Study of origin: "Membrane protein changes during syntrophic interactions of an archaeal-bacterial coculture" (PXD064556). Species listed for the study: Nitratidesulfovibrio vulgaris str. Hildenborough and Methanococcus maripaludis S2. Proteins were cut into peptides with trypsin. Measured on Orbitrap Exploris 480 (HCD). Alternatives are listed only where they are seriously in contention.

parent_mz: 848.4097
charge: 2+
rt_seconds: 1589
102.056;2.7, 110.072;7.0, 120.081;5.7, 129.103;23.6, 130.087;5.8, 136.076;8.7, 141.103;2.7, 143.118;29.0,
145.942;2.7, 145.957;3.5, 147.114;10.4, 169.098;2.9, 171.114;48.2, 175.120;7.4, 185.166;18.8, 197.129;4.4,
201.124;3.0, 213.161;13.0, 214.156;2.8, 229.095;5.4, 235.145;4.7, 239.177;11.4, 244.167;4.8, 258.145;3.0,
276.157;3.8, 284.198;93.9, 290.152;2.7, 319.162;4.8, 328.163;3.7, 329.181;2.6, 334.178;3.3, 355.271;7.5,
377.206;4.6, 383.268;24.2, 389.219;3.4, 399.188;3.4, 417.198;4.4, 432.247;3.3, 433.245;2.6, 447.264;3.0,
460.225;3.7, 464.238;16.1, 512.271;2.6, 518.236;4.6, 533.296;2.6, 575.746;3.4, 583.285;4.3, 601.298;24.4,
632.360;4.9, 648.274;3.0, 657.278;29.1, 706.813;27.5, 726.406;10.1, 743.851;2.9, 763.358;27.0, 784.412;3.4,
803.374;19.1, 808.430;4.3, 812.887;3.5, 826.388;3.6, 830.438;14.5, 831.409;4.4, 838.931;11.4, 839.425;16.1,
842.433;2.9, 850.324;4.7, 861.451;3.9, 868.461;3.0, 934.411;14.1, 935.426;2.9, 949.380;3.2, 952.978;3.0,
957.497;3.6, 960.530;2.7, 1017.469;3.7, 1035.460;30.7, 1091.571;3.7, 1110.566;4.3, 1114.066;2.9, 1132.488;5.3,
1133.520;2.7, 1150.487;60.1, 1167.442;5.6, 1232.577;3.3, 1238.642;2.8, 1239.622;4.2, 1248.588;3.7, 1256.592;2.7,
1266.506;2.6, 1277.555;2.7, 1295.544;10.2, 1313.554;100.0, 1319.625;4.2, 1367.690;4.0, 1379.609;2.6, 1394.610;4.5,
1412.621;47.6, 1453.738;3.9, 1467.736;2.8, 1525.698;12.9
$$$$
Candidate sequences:
1. AVIVYDTM(+15.99)WHSTEK - highly likely
2. AVIVYDTMW(+15.99)HSTEK - less likely
Formula: C76H114N18O24S
Error: +4.4 ppm
Explained intensity: 72%
Backbone bonds with an ion: 12 of 13
From protein: Rubredoxin-oxygen oxidoreductase (roO, Q726B7)
Protein positions: 255-268
Neutral mass: 1694.805 Da
Order taken from the database: M8-W9
Assigned peaks (best match):
| m/z | ion |
|---|---|
| 1313.554 | y10 |
| 284.198 | b3 |
| 1150.487 | y9 |
| 171.114 | b2 |
| 1412.621 | y11 |
| 1035.460 | y8 |
| 657.278 | y10^2+ |
| 143.118 | a2 |
| 706.813 | y11^2+ |
| 763.358 | y12^2+ |
| 601.298 | y5 |
| 383.268 | b4 |
| 129.103 | y1-H2O |
| 185.166 | internal VI-CO |
| 464.238 | y4 |
| 934.411 | y7 |
| 213.161 | internal VI |
| 1525.698 | y12 |
| 147.114 | y1 |
| 1295.544 | y10-H2O |
| 136.076 | immonium Y |
| 355.271 | a4 |
| 110.072 | immonium H |
| 130.087 | y1-NH3 |
| 1132.488 | y9-H2O |
| 377.206 | y3 |
| 518.236 | y8^2+ |
| 1394.610 | y11-H2O |
| 583.285 | y5-H2O |
| 1319.625 | b11 |
| 276.157 | y2 |
| 812.887 | y13^2+ |
| 575.746 | y9^2+ |
| 1232.577 | b10 |
| 258.145 | y2-H2O |
| 648.274 | y10-H2O^2+ |
| 102.056 | immonium E |